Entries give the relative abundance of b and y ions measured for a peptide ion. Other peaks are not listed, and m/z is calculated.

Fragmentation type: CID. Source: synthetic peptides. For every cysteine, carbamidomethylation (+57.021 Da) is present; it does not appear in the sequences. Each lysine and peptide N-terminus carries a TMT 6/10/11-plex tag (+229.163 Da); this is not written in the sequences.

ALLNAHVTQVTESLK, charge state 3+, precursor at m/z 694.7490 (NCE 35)
288.700	133 y3^2
301.207	400 b1
376.276	4934 y1
414.291	267 b2
425.261	5068 b6^2
474.795	3466 b7^2
489.360	2534 y2
517.308	666 y7^2
525.319	2932 b8^2
527.375	400 b3
567.832	1067 y8^2
576.392	4399 y3
589.348	7065 b9^2
617.366	1466 y9^2
638.882	9999 b10^2
641.418	1999 b4
705.434	2800 y4
712.456	3601 b5
721.414	400 y11^2
753.927	3999 b12^2
778.436	133 y12^2
797.444	2267 b13^2
806.482	7065 y5
834.978	267 y13^2
849.514	1600 b6
853.986	800 b14^2
905.551	2267 y6
948.583	400 b7
1033.609	1067 y7
1049.630	133 b8
1134.657	2534 y8
1233.725	1067 y9

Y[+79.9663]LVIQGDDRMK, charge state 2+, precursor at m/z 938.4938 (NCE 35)
376.276	1600 y1
473.200	1500 b1
507.316	1300 y2
539.779	100 y7^2
586.284	1500 b2
596.321	300 y8^2
645.856	1300 y9^2
663.417	7900 y3
685.352	3701 b3
702.398	800 y10^2
750.860	1100 b10^2
778.444	9999 y4
798.436	3501 b4
893.471	1100 y5
926.495	1800 b5
950.493	2199 y6
983.516	400 b6
1078.551	1700 y7
1098.543	7201 b7
1191.635	2400 y8
1213.570	5400 b8
1290.704	1100 y9
1369.672	700 b9
1403.788	1200 y10
1500.712	900 b10

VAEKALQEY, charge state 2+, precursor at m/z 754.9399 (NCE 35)
311.124	100 y2
329.239	400 b1
400.276	200 b2
439.182	100 y3
443.792	500 b4^2
479.310	700 b5^2
529.318	600 b3
535.852	1200 b6^2
590.824	300 y8^2
599.882	4599 b7^2
664.403	9999 b8^2
886.576	100 b4
957.613	200 b5
980.561	400 y6
1070.697	400 b6
1109.604	200 y7
1180.641	800 y8
1198.756	300 b7